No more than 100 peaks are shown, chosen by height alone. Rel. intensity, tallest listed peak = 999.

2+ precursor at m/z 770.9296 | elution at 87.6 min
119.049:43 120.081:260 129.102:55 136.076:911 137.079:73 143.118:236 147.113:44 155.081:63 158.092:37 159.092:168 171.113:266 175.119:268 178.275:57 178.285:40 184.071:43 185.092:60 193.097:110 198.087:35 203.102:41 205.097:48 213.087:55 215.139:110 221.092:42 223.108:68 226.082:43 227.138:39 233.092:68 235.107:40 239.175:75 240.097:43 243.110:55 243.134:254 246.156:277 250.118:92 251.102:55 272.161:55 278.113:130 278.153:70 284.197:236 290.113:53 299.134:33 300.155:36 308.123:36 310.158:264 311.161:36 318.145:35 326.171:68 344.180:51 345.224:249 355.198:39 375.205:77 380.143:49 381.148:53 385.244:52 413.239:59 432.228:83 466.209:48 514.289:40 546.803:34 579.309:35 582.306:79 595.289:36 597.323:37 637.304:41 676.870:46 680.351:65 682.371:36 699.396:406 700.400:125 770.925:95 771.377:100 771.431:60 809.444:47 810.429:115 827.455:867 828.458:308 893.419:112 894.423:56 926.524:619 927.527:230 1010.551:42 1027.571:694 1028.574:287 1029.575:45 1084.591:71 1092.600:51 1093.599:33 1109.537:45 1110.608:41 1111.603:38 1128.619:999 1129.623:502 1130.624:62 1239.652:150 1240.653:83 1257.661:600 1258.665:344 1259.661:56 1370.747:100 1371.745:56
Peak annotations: y1 +R 175.119 | y2 +A 246.156 | y3 +V 345.224 | y4 +K(bio) 699.396 | y5 +Q 827.455 | y6 +V 926.524 | y7 +T 1027.571 | y8 +T 1128.619 | y9 +E 1257.661 | y10 +L 1370.747 | b2 +GL 171.113 | b3 +L 284.197 | b4 +E 413.239 | b5 +T 514.289 | y1-NH3 158.092 | y4-NH3 682.371 | y5-NH3 810.429 | y7-NH3 1010.551 | y8-H2O 1110.608 | y9-H2O 1239.652 | y10-H2O++ 676.870 | b6-H2O 597.323 | a2 143.118 | a4 385.244 | parent++ 770.925 | internal TT-H2O 185.092 | internal TT 203.102 | internal LE-CO 215.139 | internal LE 243.134 | internal LET-H2O 326.171 | internal LET 344.180 | internal VQK(bio) 582.306 | y4 isotope 700.400 | parent++ isotope 771.431 | y5 isotope 828.458 | y6 isotope 927.527 | y7 isotope 1028.574 | y7 2nd isotope 1029.575 | y8-H2O isotope 1111.603 | y8 isotope 1129.623 | y8 2nd isotope 1130.624 | y9-H2O isotope 1240.653 | y9 isotope 1258.665 | y9 2nd isotope 1259.661 | y10 isotope 1371.745
Best candidate: GLLETTVQK(bio)VAR, probability 90%
Modifications: biotinylation on K9 | Elemental formula: C67H117N19O20S | Calculated mass: 1539.8443 Da | Share of listed intensity explained: 68% | Backbone bonds with an ion: 10 of 11 | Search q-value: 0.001 | From protein: U4/U6.U5 tri-snRNP-associated protein 1 (Sart1, Q9Z315) | Protein positions: 655-666 | Observed mass: 1539.845 Da | Stretches of unproven order: G1-L2

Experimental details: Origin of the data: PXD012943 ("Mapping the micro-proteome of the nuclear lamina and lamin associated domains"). The sample was obtained from Mus musculus. Digestion protease: trypsin. Instrument used: LTQ Orbitrap. Fragmentation used: HCD.